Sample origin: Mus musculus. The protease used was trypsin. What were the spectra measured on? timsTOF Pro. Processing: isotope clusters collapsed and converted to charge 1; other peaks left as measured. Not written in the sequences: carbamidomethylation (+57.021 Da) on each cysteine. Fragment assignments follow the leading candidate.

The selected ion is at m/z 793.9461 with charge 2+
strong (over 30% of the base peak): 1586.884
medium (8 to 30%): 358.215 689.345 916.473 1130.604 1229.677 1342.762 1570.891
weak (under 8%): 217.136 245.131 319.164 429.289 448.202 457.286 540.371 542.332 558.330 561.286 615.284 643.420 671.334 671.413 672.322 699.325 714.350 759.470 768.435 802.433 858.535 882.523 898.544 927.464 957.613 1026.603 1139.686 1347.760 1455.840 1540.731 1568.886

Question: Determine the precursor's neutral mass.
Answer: 1585.878 Da. Working: subtract the proton mass 1.00728 from the m/z, then multiply by 2.

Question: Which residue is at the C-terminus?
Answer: K = lysine.

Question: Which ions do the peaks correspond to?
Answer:
y(3)+: 319.164
y(4)+: 448.202
y(5)+: 561.286
y(6)+: 689.345
y(7)+: 802.433
y(8)+: 916.473
y(9)+: 1130.604
y(10)+: 1229.677
y(11)+: 1342.762
y(12)+: 1455.840
b(2)+: 245.131
b(3)+: 358.215
b(4)+: 457.286
b(5)+: 671.413
b(7)+: 898.544
b(8)+: 1026.603
b(9)+: 1139.686
y(6)-H2O+: 671.334
y(6)-NH3+: 672.322
b(6)-NH3+: 768.435
a(2)+: 217.136
a(4)+: 429.289
a(5)+: 643.420
prec+: 1586.884

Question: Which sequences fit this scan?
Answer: MLLVK(+86.04)NIQLEDGK
Estimated probability: 90%

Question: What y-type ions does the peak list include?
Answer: y3, y4, y5, y6, y7, y8, y9, y10, y11 and y12.